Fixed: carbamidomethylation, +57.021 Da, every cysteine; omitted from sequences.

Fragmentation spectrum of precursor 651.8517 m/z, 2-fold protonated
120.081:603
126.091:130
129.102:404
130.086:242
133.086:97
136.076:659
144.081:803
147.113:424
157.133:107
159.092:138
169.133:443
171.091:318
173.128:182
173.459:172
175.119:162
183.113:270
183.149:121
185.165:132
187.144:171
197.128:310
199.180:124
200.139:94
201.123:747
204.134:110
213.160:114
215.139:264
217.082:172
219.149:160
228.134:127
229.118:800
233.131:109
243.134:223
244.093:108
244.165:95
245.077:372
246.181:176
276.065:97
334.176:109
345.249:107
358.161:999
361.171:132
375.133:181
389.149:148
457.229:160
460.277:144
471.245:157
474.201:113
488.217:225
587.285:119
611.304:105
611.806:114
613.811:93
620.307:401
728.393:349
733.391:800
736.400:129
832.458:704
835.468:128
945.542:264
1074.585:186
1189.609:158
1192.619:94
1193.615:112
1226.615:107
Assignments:
147.113  y1
246.181  y2
345.249  y3
460.277  y4
620.307  y5
733.391  y6
832.458  y7
945.542  y8
1074.585  y9
1189.609  y10
229.118  b2
358.161  b3
471.245  b4
129.102  y1-H2O
130.086  y1-NH3
201.123  a2
375.133  internal CDV
389.149  internal ICD
457.229  internal DELV
474.201  internal CDVV
488.217  internal VICD
Sequence: IDELVICDVVK
Posterior probability: 99%
Not ruled out: none close
Modifications: only the fixed ones | Chemical formula: C57H99N13O19S | Monoisotopic mass: 1301.6901 Da | Neutral mass: 1301.689 Da

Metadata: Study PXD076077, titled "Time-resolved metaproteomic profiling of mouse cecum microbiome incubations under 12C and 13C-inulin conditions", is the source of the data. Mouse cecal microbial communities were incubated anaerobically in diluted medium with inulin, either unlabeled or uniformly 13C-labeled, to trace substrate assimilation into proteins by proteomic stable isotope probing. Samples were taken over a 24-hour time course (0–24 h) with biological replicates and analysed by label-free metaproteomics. The digest was prepared with trypsin. Acquired on Orbitrap Fusion with HCD.